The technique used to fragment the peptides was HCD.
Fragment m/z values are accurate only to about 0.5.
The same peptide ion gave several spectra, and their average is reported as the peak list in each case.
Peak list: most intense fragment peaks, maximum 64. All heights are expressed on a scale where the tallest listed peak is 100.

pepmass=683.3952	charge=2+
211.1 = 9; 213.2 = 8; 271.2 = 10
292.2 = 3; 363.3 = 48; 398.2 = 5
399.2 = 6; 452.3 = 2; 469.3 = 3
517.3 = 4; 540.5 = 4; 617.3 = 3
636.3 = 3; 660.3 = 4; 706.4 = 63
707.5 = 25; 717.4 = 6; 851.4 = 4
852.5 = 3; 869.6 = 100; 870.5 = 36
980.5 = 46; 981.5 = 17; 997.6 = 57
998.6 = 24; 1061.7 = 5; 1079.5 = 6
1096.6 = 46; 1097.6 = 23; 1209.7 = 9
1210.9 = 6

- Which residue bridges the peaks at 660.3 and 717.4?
  The gap is 57.1, which matches glycine (G), residue mass 57.0.

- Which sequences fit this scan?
  1. GVIVQYGGQTPL[+6.0201]K (99%)

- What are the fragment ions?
    363.3 y3
  706.4 y7
  869.6 y8
  997.6 y9
  1096.6 y10
  1209.7 y11
  660.3 b6
  717.4 b7
  851.4 y8-H2O
  980.5 y9-NH3
  1079.5 y10-NH3
  469.3 a5
  707.5 y7 iso1
  870.5 y8 iso1
  981.5 y9-NH3 iso1
  998.6 y9 iso1
  1097.6 y10 iso1
  1210.9 y11 iso1

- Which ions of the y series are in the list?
  y3, y7, y8, y9, y10 and y11.

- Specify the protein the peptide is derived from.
  Carbamoyl phosphate synthase large chain (carB, P00968), residues 637 to 649.